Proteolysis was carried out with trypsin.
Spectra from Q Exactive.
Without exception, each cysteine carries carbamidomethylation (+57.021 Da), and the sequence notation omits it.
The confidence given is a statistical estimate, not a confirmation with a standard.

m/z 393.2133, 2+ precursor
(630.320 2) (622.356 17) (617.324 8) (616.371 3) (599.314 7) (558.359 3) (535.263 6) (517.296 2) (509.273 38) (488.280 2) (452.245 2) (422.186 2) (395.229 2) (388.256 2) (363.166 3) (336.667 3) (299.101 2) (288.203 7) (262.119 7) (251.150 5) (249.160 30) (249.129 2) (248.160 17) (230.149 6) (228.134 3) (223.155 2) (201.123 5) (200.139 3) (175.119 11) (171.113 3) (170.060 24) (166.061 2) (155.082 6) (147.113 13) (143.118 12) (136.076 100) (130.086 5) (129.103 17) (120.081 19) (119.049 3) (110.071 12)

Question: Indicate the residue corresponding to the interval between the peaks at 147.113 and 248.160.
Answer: A difference of 101.047 is observed; it matches threonine (T), residue mass 101.048.

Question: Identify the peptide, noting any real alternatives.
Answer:
* YLGGFTK: 99%

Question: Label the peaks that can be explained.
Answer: 136.076 imm Y, 509.273 y5, 249.160 a2, 120.081 imm F, 248.160 y2, 129.103 y1-H2O, 622.356 y6, 147.113 y1, 143.118 internal LG-CO, 262.119 internal GGF, 230.149 y2-H2O, 130.086 y1-NH3, 228.134 internal LGG, 171.113 internal LG, 363.166 internal GGFT, 395.229 y3

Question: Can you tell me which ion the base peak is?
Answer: Assignment for m/z 136.076: imm Y, i.e. the immonium ion of tyrosine.

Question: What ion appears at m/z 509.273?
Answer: m/z 509.273: y5, the last 5 residues (GGFTK), charge 1+.